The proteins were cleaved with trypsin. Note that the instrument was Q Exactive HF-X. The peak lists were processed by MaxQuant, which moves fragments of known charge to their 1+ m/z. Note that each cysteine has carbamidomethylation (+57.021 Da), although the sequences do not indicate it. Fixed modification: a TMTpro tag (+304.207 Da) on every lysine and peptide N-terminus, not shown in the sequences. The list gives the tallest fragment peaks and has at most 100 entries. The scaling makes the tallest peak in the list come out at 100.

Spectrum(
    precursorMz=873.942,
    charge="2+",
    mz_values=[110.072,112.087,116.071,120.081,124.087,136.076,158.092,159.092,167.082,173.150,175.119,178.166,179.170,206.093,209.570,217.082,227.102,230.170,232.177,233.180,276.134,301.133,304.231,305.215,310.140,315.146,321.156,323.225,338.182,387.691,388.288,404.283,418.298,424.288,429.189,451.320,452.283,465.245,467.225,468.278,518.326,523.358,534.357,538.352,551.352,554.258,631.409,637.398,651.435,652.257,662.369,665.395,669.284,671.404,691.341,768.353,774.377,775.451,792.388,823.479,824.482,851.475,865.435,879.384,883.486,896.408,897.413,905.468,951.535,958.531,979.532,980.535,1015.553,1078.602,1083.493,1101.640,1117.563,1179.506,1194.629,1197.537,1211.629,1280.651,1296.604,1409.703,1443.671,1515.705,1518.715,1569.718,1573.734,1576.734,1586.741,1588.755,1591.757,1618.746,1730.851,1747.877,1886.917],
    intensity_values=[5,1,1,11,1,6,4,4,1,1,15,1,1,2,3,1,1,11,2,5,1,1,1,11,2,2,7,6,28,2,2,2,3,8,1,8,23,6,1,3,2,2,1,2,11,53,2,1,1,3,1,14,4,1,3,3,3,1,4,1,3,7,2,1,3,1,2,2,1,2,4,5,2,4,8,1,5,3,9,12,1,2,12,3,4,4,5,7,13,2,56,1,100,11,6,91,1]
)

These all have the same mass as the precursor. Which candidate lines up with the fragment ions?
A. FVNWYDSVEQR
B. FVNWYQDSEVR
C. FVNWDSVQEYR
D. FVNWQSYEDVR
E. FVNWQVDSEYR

E. The number of matched b and y ions is 6 for A, 6 for B, 10 for C, 8 for D and 15 for E.

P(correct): 99%
Peaks accounted for:
Imm-R-NH3 112.087
Imm-F 120.081
Imm-Y 136.076
y1-NH3 158.092
Imm-W 159.092
y1 175.119
whole tag 305.215
y2-NH3 321.156
y2 338.182
a1 424.288
internal NWQ 429.189
b1 452.283
y3 467.225
a2 523.358
b2 551.352
y4 554.258
a3 637.398
y5-NH3 652.257
b3 665.395
y5 669.284
y6 768.353
a4 823.479
b4 851.475
precursor-NH3²⁺ 865.435
y7-NH3 879.384
y7 896.408
a5 951.535
b5 979.532
b6 1078.602
y9-NH3 1179.506
b8 1280.651
b9 1409.703